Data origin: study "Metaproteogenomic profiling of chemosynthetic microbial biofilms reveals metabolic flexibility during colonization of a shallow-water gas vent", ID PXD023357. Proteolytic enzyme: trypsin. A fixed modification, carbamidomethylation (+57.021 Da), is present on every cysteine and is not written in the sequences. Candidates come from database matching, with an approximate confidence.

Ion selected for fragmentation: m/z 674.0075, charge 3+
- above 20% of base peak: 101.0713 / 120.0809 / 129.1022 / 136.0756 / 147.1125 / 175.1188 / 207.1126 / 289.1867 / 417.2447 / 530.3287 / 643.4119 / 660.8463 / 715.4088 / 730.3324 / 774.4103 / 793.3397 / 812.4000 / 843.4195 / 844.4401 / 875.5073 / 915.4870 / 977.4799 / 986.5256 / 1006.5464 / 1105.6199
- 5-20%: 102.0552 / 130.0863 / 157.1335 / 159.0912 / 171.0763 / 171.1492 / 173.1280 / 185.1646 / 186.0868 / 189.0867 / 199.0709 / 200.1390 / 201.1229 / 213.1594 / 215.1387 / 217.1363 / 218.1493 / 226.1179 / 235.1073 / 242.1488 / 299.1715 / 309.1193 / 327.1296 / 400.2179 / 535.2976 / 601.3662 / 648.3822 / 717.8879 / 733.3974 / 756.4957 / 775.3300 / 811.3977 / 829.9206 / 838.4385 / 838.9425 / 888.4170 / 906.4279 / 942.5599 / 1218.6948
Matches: no reliable match